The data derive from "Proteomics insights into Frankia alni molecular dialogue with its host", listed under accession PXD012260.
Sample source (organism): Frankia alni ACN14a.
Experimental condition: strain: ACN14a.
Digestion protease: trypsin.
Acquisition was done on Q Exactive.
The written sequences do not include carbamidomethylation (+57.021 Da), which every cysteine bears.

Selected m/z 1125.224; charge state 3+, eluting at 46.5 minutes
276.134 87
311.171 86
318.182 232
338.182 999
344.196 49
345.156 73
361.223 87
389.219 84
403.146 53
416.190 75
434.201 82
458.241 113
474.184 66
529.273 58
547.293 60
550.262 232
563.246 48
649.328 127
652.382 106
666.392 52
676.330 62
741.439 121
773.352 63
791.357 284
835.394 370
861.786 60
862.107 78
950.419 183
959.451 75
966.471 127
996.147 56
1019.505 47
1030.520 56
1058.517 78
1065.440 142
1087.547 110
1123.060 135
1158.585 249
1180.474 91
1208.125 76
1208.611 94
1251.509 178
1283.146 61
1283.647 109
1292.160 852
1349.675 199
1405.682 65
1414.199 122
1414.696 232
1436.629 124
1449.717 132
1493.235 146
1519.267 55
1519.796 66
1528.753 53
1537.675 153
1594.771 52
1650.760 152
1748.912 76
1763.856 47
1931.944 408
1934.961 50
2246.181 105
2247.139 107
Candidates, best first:
* IGFASAEDPAVAANKPAILTGKADDDGEVPDYR: high
Calculated mass: 3372.6474 Da; Share of listed intensity explained: 82%; Bonds covered: 24 of 32; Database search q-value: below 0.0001; Protein: Beta sliding clamp (dnaN, Q0RUQ2); Location: 371-403; Protein's organism: Frankia alni; Precursor neutral mass: 3372.650 Da
Peak identities:
| m/z | ion |
|---|---|
| 276.134 | int(GFA) |
| 318.182 | b3 |
| 338.182 | y2 |
| 361.223 | a4 |
| 389.219 | b4 |
| 403.146 | int(SAED) |
| 458.241 | b5-H2O |
| 529.273 | b6-H2O |
| 547.293 | b6 |
| 550.262 | y4 |
| 649.328 | y5 |
| 676.330 | b7 |
| 773.352 | b8-H2O |
| 791.357 | b8 |
| 835.394 | y7 |
| 950.419 | y8 |
| 959.451 | b10 |
| 966.471 | y18++ |
| 1019.505 | y30+++ |
| 1030.520 | y19++ |
| 1058.517 | b11 |
| 1065.440 | y9 |
| 1087.547 | y20++ |
| 1123.060 | y21++ |
| 1158.585 | y22++ |
| 1180.474 | y10 |
| 1208.125 | y23++ |
| 1251.509 | y11 |
| 1283.146 | y25-H2O++ |
| 1283.647 | y25-NH3++ |
| 1292.160 | y25++ |
| 1349.675 | y26++ |
| 1405.682 | y27-NH3++ |
| 1414.199 | y27++ |
| 1414.696 | y27++ iso1 |
| 1436.629 | y13 |
| 1449.717 | y28++ |
| 1493.235 | y29++ |
| 1528.753 | y30++ |
| 1537.675 | y14 |
| 1650.760 | y15 |
| 1763.856 | y16 |
| 1931.944 | y18 |